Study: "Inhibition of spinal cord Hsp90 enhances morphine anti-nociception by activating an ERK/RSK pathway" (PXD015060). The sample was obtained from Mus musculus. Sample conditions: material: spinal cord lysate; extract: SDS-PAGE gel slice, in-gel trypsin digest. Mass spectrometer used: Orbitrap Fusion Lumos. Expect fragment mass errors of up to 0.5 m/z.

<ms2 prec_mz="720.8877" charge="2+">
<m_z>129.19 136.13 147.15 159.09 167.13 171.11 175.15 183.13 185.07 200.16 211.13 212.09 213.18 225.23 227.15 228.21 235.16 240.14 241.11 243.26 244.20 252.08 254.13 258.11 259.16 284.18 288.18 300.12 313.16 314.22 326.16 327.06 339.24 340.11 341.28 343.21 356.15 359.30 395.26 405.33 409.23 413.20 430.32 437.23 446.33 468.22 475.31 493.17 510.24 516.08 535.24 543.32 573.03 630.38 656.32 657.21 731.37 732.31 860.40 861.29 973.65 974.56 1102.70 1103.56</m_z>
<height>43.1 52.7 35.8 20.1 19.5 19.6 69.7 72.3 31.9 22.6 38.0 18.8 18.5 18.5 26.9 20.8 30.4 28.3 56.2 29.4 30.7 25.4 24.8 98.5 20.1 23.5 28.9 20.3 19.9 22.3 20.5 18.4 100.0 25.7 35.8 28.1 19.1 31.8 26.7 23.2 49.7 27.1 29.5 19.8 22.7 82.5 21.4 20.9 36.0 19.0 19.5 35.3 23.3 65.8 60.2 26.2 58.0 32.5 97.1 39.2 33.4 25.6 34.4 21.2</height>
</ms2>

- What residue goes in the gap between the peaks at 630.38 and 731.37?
  Here the gap is 100.99, a match for threonine (T) with its residue mass of 101.05.

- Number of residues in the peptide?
  13 amino acid residues.

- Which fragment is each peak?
  b3 339.24; y8 860.40; b4 468.22; a2 183.13; y1 175.15; y6 630.38; y7 731.37; y8 iso1 861.29; b2 211.13; y3-H2O 341.28; y5 543.32; y10 1102.70; y9 973.65; y7 iso1 732.31; y3 359.30; y4 430.32; y2 288.18; y4-NH3 413.20; y9 iso1 974.56; y10 iso1 1103.56

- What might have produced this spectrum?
  #1 (-17.03)-QVQELETSLAALR	secure

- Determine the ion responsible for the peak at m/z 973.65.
  m/z 973.65 = y9; the last 9 residues (LETSLAALR), charge 1+.

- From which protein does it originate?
  Golgin subfamily A member 2 (Golga2, Q921M4), residues 431 to 443.

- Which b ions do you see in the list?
  b2, b3 and b4.